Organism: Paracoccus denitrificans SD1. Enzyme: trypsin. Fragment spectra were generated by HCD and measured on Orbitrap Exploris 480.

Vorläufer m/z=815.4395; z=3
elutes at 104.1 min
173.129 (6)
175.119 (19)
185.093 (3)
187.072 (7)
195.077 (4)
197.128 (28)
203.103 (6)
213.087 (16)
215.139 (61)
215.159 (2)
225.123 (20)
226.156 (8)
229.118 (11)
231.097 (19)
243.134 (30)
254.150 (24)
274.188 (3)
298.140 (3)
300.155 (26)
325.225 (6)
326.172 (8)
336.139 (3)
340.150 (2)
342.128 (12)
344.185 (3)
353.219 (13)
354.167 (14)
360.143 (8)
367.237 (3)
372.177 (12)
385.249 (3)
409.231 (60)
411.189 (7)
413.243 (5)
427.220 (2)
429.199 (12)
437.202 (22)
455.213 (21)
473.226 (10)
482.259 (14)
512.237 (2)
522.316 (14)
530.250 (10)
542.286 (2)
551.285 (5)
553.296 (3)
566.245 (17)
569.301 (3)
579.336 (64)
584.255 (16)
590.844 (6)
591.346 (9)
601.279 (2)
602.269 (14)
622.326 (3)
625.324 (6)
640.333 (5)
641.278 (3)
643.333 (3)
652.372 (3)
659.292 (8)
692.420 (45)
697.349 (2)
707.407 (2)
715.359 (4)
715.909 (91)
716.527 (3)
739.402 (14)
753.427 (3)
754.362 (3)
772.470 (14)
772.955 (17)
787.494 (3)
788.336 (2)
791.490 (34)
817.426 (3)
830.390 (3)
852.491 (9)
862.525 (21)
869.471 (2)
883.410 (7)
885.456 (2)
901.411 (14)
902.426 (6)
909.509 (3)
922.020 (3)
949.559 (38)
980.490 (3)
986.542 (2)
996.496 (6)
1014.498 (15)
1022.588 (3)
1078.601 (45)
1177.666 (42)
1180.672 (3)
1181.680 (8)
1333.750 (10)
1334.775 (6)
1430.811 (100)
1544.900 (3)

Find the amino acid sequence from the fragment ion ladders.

From precursor m/z 815.4395 and charge 3+, the neutral mass comes to 2443.297 Da.

The y-ion series, read from the C-terminus, with a start of 19.018 (water plus a proton):
y1 175.119: +156.101 = R
y3 409.231: +234.112 = a gap that fits A + Y, or F + S, or H + P (order open)
y4 522.316: +113.085 = L/I
y5 579.336: +57.020 = G
y6 692.420: +113.084 = L/I
y7 791.490: +99.070 = V
y8 862.525: +71.035 = A
y9 949.559: +87.034 = S
y10 1078.601: +129.042 = E
y11 1177.666: +99.065 = V
y? 1333.750: +156.084 = a gap that fits R, or G + V (order open)
y? 1430.811: +97.061 = P
Intact peptide (MH+) less the final y ion: 1013.49 = an unassigned stretch

b series, N-terminal residue first, counted from a proton (1.007):
b2 243.134: +242.127 = a gap that fits E + L/I, or K + N (order open)
b3 372.177: +129.043 = E
b4 473.226: +101.049 = T
b5 602.269: +129.043 = E
b? 901.411: +299.142 = an unassigned stretch
b? 1014.498: +113.087 = L/I

Putting the steps together: {242.127}ETE{299.142}LP{156.084}VESAVLGL{234.112}R. This is not a full sequence. L is written for L/I.

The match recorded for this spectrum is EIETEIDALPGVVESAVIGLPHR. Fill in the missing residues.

- EI: calculated 242.127, observed 242.127
- IDA: calculated 299.148, observed 299.142
- GV: calculated 156.090, observed 156.084
- PH: calculated 234.112, observed 234.112
Whole peptide: calculated 2443.296 Da, measured 2443.297.

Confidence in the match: high
Ions assigned: 1430.81 is y14; 715.91 is y14^2; 579.34 is y5; 215.14 is a2; 409.23 is y3; 692.42 is y6; 1078.60 is y10; 1177.67 is y11; 949.56 is y9; 791.49 is y7; 243.13 is b2; 300.16 is IDA internal; 254.15 is PGV internal; 455.21 is b4-H2O; 862.53 is y8; 225.12 is b2-H2O; 231.10 is ET internal; 175.12 is y1; 213.09 is ET-H2O internal; 584.26 is b5-H2O; 1014.50 is b9; 522.32 is y4; 482.26 is PGVVE internal; 602.27 is b5; 354.17 is b3-H2O; 901.41 is b8; 353.22 is PGVV internal; 372.18 is b3; 429.20 is EIDA internal; 342.13 is ETE-H2O internal; 229.12 is ID internal; 1333.75 is y13; 473.23 is b4; 360.14 is ETE internal; 883.41 is b8-H2O; 187.07 is DA internal; 203.10 is ET-CO internal; 996.50 is b9-H2O; 413.24 is IDAL internal; 344.19 is a3; 922.02 is y18^2; 367.24 is LPGV internal; 986.54 is y19^2